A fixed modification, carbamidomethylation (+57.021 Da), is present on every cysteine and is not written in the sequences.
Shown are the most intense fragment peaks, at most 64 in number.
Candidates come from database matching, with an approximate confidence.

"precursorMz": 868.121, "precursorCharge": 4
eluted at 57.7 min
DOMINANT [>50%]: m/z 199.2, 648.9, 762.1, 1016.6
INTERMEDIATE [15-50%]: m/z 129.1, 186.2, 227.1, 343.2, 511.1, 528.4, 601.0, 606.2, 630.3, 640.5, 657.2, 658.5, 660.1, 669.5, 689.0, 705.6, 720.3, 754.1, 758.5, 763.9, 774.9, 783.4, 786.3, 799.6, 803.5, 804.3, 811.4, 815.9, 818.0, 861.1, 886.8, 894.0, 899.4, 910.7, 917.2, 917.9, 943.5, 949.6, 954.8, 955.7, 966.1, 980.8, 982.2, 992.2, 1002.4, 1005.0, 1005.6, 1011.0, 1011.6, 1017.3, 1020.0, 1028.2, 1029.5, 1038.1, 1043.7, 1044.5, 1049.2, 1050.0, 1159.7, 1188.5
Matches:
1) LIGQNGEES(+79.97)EKEKEDT(+79.97)PEHDEEEEGKPAR, 0.99
Modified residues: phosphorylation on S9 and phosphorylation on T16
Explained intensity: 25%
Bond coverage: 6 of 28
Organism: Saccharomyces cerevisiae
Residues whose order the peaks leave open: G3-N5, G6-D20, G25-K26, P27-R29
Annotated peaks: 199.2 is a2, 227.1 is b2, 343.2 is y3, 528.4 is y5, 648.9 is b12-H3PO4²⁺ or y11²⁺, 762.1 is b13²⁺ or y13²⁺, 786.3 is y7, 982.2 is y24³⁺, 1044.5 is y9

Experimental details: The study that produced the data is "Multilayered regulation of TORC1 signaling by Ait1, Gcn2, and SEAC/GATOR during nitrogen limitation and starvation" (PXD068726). Sampled organism(s): Saccharomyces cerevisiae. Digestion of the proteins employed trypsin. Mass spectrometer: Orbitrap Fusion Lumos. Fragment m/z values are accurate only to about 0.5.